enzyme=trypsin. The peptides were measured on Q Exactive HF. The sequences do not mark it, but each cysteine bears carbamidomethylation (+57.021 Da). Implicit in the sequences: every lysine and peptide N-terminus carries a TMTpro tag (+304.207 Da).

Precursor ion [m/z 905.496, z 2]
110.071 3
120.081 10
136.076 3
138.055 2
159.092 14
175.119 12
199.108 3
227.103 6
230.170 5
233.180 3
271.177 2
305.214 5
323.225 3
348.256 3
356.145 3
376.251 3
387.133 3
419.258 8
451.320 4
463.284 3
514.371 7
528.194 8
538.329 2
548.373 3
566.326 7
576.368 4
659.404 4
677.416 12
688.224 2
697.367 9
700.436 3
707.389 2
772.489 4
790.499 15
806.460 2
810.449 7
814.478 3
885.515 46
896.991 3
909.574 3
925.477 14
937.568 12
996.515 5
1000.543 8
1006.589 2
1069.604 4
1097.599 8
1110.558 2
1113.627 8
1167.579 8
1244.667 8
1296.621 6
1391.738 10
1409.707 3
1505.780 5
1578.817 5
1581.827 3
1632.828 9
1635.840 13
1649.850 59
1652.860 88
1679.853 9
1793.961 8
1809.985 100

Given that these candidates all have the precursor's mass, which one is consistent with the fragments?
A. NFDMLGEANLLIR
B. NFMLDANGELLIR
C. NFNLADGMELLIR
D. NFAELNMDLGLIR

It's B: NFMLDANGELLIR. Counting the matched b and y ions gives 10 for A, 19 for B, 9 for C and 6 for D.

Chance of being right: 0.99
Labelled peaks: precursor = 1809.985, y8 = 885.515, b5 = 925.477, y1 = 175.119, F immonium = 120.081, y12 = 1391.738, b3 = 697.367, b1 = 419.258, b8 = 1167.579, y11 = 1244.667, y9 = 1000.543, y10 = 1113.627, y4 = 514.371, b4 = 810.449, b2 = 566.326, b9 = 1296.621, b6 = 996.515, cleaved tag = 305.214, b10 = 1409.707, precursor-NH3²⁺ = 896.991, y6 = 700.436, y7 = 814.478, b7 = 1110.558, a2 = 538.329, y2-NH3 = 271.177